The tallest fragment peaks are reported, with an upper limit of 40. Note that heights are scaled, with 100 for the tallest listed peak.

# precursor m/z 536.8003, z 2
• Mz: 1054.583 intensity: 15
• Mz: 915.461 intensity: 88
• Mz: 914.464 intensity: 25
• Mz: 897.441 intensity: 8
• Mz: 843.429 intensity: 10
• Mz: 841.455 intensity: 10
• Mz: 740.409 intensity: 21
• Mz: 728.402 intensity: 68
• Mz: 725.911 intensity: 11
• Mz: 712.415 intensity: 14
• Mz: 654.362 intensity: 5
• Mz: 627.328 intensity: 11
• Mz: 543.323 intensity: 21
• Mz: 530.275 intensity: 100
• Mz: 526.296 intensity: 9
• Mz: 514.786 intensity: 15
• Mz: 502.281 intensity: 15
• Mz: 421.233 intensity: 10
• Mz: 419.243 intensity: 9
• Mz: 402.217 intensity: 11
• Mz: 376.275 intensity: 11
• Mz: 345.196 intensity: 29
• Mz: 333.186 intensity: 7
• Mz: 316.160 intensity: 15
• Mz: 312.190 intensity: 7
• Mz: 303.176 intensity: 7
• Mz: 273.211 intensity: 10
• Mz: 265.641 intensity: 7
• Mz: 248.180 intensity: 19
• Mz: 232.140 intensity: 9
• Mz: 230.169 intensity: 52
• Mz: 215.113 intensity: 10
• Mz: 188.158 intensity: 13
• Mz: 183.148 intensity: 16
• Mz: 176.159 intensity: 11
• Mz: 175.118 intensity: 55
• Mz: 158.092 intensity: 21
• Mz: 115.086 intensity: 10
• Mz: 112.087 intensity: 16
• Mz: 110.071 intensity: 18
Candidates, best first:
* [+229.1629]-DGQPITGR | near certain
Modifications: a TMT 6/10/11-plex tag on the N-terminus | Calculated mass: 1071.5876 Da | Precursor mass error: -1.4 ppm | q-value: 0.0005 | Source protein: Uncharacterized protein (NEMVEDRAFT_v1g202086, A7RTW2) | Organism: Nematostella vectensis | Residues the ladder does not order: none
Annotation:
• Mz: 1054.583 intensity: 15 label: n/a
• Mz: 915.461 intensity: 88 label: n/a
• Mz: 914.464 intensity: 25 label: n/a
• Mz: 897.441 intensity: 8 label: n/a
• Mz: 843.429 intensity: 10 label: n/a
• Mz: 841.455 intensity: 10 label: b6
• Mz: 740.409 intensity: 21 label: b5
• Mz: 728.402 intensity: 68 label: y7
• Mz: 725.911 intensity: 11 label: n/a
• Mz: 712.415 intensity: 14 label: a5
• Mz: 654.362 intensity: 5 label: n/a
• Mz: 627.328 intensity: 11 label: b4
• Mz: 543.323 intensity: 21 label: y5
• Mz: 530.275 intensity: 100 label: b3
• Mz: 526.296 intensity: 9 label: y5-NH3
• Mz: 514.786 intensity: 15 label: n/a
• Mz: 502.281 intensity: 15 label: a3
• Mz: 421.233 intensity: 10 label: n/a
• Mz: 419.243 intensity: 9 label: n/a
• Mz: 402.217 intensity: 11 label: b2
• Mz: 376.275 intensity: 11 label: n/a
• Mz: 345.196 intensity: 29 label: b1
• Mz: 333.186 intensity: 7 label: y3
• Mz: 316.160 intensity: 15 label: y3-NH3
• Mz: 312.190 intensity: 7 label: int PIT
• Mz: 303.176 intensity: 7 label: n/a
• Mz: 273.211 intensity: 10 label: n/a
• Mz: 265.641 intensity: 7 label: n/a
• Mz: 248.180 intensity: 19 label: n/a
• Mz: 232.140 intensity: 9 label: y2
• Mz: 230.169 intensity: 52 label: cleaved tag
• Mz: 215.113 intensity: 10 label: y2-NH3
• Mz: 188.158 intensity: 13 label: n/a
• Mz: 183.148 intensity: 16 label: n/a
• Mz: 176.159 intensity: 11 label: n/a
• Mz: 175.118 intensity: 55 label: y1
• Mz: 158.092 intensity: 21 label: y1-NH3
• Mz: 115.086 intensity: 10 label: n/a
• Mz: 112.087 intensity: 16 label: immonium R-NH3
• Mz: 110.071 intensity: 18 label: n/a

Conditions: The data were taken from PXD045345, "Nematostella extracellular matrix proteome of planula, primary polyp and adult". The sample is from Nematostella vectensis. Sample conditions: material: decellularized mesoglea (extracellular matrix). The digest was prepared with trypsin. Mass spectrometer used: Q Exactive.